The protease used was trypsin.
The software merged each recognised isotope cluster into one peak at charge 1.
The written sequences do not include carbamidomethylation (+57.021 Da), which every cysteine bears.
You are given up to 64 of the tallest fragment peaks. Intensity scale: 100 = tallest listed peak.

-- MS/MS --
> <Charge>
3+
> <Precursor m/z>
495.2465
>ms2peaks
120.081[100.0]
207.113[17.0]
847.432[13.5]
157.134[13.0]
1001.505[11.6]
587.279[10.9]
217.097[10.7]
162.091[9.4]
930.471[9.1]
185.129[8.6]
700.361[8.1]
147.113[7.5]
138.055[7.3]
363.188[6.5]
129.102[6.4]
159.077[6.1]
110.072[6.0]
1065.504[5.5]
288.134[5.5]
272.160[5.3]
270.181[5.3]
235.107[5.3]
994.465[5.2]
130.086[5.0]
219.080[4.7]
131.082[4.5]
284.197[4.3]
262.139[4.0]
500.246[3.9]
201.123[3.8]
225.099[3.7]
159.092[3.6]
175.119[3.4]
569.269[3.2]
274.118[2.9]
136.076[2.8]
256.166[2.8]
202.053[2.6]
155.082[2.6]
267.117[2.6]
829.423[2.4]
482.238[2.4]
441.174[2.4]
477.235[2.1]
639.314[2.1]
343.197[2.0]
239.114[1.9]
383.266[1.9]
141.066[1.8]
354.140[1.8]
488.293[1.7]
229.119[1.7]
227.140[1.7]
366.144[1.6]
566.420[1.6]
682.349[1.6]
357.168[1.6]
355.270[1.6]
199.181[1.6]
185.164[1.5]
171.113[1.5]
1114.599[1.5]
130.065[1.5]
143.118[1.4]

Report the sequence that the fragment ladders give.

Converting the precursor at m/z 495.2465 (3+) to neutral mass gives 1482.718 Da.

y series from the C-terminal end, starting value H2O + H+ (19.018):
y1 147.113: +128.095 = K
y2 262.139: +115.026 = D
y3 363.188: +101.049 = T
y4 500.246: +137.058 = H
y5 587.279: +87.033 = S
y6 700.361: +113.082 = L/I
y7 847.432: +147.071 = F
y8 994.465: +147.033 = M(+15.99)
y9 1065.504: +71.039 = A
Step from the last y ion to MH+: 418.22 = a stretch that the mass alone does not identify

These steps get as far as (418.22 Da)AM(ox)FLSHTDK, leaving the gaps open. Any L could be I.

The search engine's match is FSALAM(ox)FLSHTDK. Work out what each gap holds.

418.22: FSAL, 418.222 by calculation
Calculated mass 1482.718 Da; observed 1482.718 Da.

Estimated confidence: confident
Fragment assignments:
110.072  immonium H
120.081  immonium F
129.102  y1-H2O
130.086  y1-NH3
131.082  internal-SA-CO
141.066  internal-SA-H2O
147.113  y1
157.134  internal-AL-CO
159.077  internal-SA
185.129  internal-AL
201.123  internal-LS
207.113  a2
217.097  b2-H2O
219.080  internal-AM(ox)
225.099  internal-SH
235.107  b2
239.114  internal-HT
256.166  internal-ALA
262.139  y2
272.160  internal-SAL
288.134  b3-H2O
343.197  internal-SALA
354.140  internal-HTD
363.188  y3
441.174  internal-SHTD
482.238  y4-H2O
500.246  y4
569.269  y5-H2O
587.279  y5
682.349  y6-H2O
700.361  y6
829.423  y7-H2O
847.432  y7
930.471  y8-CH4SO
994.465  y8
1001.505  y9-CH4SO
1065.504  y9